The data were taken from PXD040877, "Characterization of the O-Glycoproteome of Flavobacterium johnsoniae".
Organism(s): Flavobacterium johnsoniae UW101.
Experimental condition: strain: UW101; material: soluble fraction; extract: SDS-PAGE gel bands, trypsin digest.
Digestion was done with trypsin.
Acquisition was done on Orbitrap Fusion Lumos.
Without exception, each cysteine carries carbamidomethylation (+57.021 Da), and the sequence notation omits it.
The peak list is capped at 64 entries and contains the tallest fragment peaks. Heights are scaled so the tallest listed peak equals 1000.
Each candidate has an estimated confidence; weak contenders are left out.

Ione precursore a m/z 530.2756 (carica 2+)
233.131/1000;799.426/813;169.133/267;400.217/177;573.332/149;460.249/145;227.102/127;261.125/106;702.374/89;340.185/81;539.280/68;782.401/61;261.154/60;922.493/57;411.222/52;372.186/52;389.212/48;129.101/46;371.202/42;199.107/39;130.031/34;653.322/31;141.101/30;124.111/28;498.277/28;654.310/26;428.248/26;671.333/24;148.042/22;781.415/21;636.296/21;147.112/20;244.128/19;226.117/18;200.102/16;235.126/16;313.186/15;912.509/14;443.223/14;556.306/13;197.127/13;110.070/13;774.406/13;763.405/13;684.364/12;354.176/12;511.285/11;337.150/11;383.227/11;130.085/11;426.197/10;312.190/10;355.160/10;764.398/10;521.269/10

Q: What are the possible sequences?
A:
1. M[Oxidation]LPEIAQNK [99%]

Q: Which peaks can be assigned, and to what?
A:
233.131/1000 [a(2)];799.426/813 [y(7)];169.133/267 [unassigned];400.217/177 [y(7)^2+];573.332/149 [y(5)];460.249/145 [y(4)];227.102/127 [internal PE];261.125/106 [b(2)];702.374/89 [y(6)];340.185/81 [internal LPE];539.280/68 [internal PEIAQ];782.401/61 [y(7)-17];261.154/60 [y(2)];922.493/57 [unassigned];411.222/52 [internal PEIA];372.186/52 [y(3)-17];389.212/48 [y(3)];129.101/46 [y(1)-18];371.202/42 [y(3)-18];199.107/39 [internal PE-28];130.031/34 [unassigned];653.322/31 [internal PEIAQN];141.101/30 [unassigned];124.111/28 [unassigned];498.277/28 [prec-64^2+];654.310/26 [unassigned];428.248/26 [unassigned];671.333/24 [b(6)];148.042/22 [unassigned];781.415/21 [y(7)-18];636.296/21 [unassigned];147.112/20 [y(1)];244.128/19 [y(2)-17];226.117/18 [unassigned];200.102/16 [internal AQ];235.126/16 [unassigned];313.186/15 [internal IAQ];912.509/14 [y(8)];443.223/14 [y(4)-17];556.306/13 [y(5)-17];197.127/13 [b(2)-64];110.070/13 [unassigned];774.406/13 [unassigned];763.405/13 [unassigned];684.364/12 [y(6)-18];354.176/12 [unassigned];511.285/11 [unassigned];337.150/11 [unassigned];383.227/11 [unassigned];130.085/11 [y(1)-17];426.197/10 [unassigned];312.190/10 [unassigned];355.160/10 [unassigned];764.398/10 [unassigned];521.269/10 [prec-18^2+]

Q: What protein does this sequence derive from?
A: Imidazolonepropionase (hutI, A5FB49), residues 204 to 212.